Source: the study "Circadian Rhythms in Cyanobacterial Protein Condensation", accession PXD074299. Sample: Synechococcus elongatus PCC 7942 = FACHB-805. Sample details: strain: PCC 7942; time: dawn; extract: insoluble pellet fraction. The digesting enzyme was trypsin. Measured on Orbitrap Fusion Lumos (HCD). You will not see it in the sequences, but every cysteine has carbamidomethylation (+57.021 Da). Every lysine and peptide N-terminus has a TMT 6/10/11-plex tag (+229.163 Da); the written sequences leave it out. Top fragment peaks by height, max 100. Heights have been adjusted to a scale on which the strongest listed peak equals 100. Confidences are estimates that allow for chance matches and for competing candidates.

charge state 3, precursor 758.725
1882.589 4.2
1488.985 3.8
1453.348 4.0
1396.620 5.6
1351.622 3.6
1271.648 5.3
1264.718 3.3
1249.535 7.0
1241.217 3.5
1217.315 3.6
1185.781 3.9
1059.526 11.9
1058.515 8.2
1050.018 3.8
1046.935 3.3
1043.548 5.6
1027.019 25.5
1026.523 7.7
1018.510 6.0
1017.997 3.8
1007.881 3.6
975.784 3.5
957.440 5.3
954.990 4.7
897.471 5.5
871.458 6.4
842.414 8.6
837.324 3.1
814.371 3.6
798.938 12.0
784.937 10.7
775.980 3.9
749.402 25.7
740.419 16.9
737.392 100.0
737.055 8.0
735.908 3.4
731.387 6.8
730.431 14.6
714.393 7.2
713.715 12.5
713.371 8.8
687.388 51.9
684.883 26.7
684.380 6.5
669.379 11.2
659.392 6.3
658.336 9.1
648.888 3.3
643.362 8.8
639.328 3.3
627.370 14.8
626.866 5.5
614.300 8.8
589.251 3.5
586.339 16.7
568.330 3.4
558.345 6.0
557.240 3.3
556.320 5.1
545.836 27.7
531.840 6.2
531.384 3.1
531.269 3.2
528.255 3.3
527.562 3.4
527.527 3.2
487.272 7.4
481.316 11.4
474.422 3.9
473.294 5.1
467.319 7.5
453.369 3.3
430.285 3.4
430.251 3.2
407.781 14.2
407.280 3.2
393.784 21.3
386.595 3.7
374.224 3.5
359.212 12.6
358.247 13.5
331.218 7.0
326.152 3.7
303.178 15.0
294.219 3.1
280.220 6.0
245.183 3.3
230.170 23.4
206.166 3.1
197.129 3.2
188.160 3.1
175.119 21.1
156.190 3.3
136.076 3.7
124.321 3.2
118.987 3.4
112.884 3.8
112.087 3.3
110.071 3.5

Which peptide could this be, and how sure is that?
KQVFEYDEVM(ox)NNQR
Estimated probability: 99%
Could also be: nothing close

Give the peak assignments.
Imm-R-NH3 112.09
Imm-Y 136.08
y1+ 175.12
intact tag 230.17
b1++ 294.22
y2+ 303.18
b2++ 358.25
b3++ 407.78
b4++ 481.32
y4+ 531.27
b5++ 545.84
y5-CH4SO+ 614.30
b6++ 627.37
b7++ 684.88
y6-CH4SO+ 713.37
parent-CH4SO+++ 737.39
b8++ 749.40
b9++ 798.94
y7-CH4SO+ 842.41
y8-CH4SO+ 957.44
y10-CH4SO+ 1249.54
y11-CH4SO+ 1396.62

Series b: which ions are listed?
b1, b2, b3, b4, b5, b6, b7, b8 and b9.